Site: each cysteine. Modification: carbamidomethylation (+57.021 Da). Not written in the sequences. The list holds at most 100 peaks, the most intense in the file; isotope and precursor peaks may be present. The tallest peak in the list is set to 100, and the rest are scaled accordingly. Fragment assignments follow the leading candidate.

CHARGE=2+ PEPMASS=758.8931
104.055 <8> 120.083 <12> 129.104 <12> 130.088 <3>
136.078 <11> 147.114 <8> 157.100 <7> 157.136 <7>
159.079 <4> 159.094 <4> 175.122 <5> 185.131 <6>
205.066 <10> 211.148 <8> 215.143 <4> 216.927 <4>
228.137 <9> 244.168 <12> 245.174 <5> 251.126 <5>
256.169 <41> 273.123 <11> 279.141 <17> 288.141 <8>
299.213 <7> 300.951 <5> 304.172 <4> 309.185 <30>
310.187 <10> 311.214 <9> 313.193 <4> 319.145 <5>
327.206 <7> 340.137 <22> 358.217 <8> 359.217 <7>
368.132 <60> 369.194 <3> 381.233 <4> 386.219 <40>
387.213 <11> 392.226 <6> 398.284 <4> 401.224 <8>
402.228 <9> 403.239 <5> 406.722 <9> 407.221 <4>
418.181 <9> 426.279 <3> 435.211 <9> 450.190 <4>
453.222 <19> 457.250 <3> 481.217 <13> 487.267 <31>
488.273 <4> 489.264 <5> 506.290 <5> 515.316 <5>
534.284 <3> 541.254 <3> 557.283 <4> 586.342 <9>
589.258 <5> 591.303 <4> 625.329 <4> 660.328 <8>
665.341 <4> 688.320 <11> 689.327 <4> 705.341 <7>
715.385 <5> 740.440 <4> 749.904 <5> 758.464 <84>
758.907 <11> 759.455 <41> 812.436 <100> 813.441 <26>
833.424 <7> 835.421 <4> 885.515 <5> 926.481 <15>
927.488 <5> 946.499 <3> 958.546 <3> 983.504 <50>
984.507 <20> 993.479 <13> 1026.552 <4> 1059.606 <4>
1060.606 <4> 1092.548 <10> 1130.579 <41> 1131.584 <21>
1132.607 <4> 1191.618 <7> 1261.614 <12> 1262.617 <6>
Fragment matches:
- y1 +R, 175.12
- y4 +PGG, 386.22
- y5 +T, 487.27
- y6 +V, 586.34
- y7 +E, 715.39
- y8 +P, 812.44
- y8 2+, 406.72
- y9 +N, 926.48
- y10 +G, 983.50
- y11 +F, 1130.58
- y12 +M, 1261.61
- b2 +VG, 157.10
- b3 +V, 256.17
- b4 +M, 387.21
- b5 +F, 534.28
- b6 +G, 591.30
- b7 +N, 705.34
- y11-NH3 2+, 557.28
- b4-H2O, 369.19
- b7-NH3, 688.32
- a2, 129.10
- a4, 359.22
- a5, 506.29
- int(GVM), 288.14
- int(FGN), 319.15
- int(GVMF), 435.21
- int(MFGN), 450.19
- imm(M), 104.06
- imm(F), 120.08
- y8 2+ isotope, 407.22
- y5 isotope, 488.27
- b7-NH3 isotope, 689.33
- y8 isotope, 813.44
- y9 isotope, 927.49
- y10 isotope, 984.51
- y11 isotope, 1131.58
- y12 isotope, 1262.62
Ranked matches:
1) VGVMFGNPEVTPGGR (confidence 0.99)
Chemical formula: C66H105N19O20S
Calculated mass: 1515.7504 Da
Precursor mass error: +14.0 ppm
Intensity explained: 48%
Source protein: Protein RecA (recA, A0AAW9K4X1)
Residues: 198-212
Protein's organism: Carnobacterium maltaromaticum
Measured neutral mass: 1515.772 Da
Order not shown by the fragments: V1-G2, P12-G14

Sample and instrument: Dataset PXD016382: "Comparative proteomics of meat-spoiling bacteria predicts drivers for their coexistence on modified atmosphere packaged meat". Conditions of this sample: material: bacterial cells; medium: meat simulation medium; time: exponential growth phase. The enzyme used for digestion was trypsin. The peptide ions were fragmented by HCD; the mass spectrometer was Q Exactive HF-X.